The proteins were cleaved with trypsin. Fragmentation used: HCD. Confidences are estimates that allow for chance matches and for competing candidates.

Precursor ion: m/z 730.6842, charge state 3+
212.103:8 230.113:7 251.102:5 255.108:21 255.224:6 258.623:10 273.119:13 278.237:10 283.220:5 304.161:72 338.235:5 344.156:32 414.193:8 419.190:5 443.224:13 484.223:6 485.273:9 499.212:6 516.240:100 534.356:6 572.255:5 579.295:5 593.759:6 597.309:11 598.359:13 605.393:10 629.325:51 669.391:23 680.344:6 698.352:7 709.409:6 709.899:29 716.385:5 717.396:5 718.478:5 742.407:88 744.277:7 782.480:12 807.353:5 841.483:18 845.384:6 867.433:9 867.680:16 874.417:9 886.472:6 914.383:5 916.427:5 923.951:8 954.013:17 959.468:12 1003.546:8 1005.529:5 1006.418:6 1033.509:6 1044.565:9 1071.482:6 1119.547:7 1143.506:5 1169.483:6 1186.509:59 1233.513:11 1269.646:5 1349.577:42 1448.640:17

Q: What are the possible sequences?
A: (carb)-TQAVFNHTEDYVLLPDER, probability 99%

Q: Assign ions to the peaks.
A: 516.240 -> y4, 742.407 -> y6, 304.161 -> y2, 1186.509 -> b10, 629.325 -> y5, 1349.577 -> b11, 344.156 -> b3, 255.108 -> b2-H2O, 841.483 -> y7, 1448.640 -> b12, 273.119 -> b2, 443.224 -> b4, 959.468 -> y16++, 258.623 -> y4++, 874.417 -> y14++, 923.951 -> y15++, 593.759 -> b10++, 499.212 -> y4-NH3, 1169.483 -> b10-NH3, 1071.482 -> b9, 419.190 -> y3

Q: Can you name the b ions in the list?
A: b2, b3, b4, b9, b10, b11 and b12.

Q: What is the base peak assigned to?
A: The signal at m/z 516.240 corresponds to y4, namely the last 4 residues (PDER), charge 1+.

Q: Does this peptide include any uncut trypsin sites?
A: Missed sites: 0.